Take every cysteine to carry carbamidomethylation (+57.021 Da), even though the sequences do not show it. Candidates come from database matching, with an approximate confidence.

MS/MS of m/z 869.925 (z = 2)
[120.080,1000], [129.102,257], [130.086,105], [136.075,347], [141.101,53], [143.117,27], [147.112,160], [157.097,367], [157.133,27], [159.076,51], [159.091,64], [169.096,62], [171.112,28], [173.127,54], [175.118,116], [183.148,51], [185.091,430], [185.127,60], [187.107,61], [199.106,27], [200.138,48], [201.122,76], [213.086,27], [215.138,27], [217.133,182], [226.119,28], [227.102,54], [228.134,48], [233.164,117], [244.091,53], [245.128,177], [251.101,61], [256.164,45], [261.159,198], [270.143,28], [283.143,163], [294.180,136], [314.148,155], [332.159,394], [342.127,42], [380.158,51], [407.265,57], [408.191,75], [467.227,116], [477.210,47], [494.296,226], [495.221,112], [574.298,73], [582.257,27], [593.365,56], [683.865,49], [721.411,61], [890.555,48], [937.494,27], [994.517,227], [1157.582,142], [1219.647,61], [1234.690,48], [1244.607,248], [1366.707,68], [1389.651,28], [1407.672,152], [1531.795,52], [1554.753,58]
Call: SPFYSYGTDQVSLFK (confidence 0.90)
Backbone bonds with an ion: 11 of 14; Protein's organism: Phaeodactylum tricornutum
Fragment assignments: 120.080 = Imm-F | 129.102 = y1-H2O | 130.086 = y1-NH3 | 136.075 = Imm-Y | 147.112 = y1 | 157.097 = a2 | 159.076 = internal GT | 169.096 = internal VS-H2O | 173.127 = internal SL-CO | 185.091 = b2 | 187.107 = internal VS | 200.138 = internal QV-CO | 201.122 = internal SL | 217.133 = internal PF-CO | 228.134 = internal QV | 233.164 = internal LF-CO | 244.091 = internal DQ | 245.128 = internal PF | 251.101 = internal YS | 261.159 = internal LF | 294.180 = y2 | 314.148 = b3-H2O | 332.159 = b3 | 407.265 = y3 | 408.191 = internal PFY | 467.227 = a4 | 477.210 = b4-H2O | 494.296 = y4 | 495.221 = b4 | 582.257 = b5 | 593.365 = y5 | 937.494 = y8 | 994.517 = y9 | 1157.582 = y10 | 1244.607 = y11 | 1389.651 = y12-H2O | 1407.672 = y12 | 1554.753 = y13

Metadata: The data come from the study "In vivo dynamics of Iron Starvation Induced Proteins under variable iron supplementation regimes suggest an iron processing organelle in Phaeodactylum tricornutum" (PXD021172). The biological material was derived from Phaeodactylum tricornutum. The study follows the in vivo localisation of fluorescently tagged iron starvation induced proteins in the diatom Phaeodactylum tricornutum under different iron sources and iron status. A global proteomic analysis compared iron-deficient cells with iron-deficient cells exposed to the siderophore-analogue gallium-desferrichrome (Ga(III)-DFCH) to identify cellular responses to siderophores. The sample: material: cells. Proteolysis: trypsin. Instrument | Q Exactive Plus.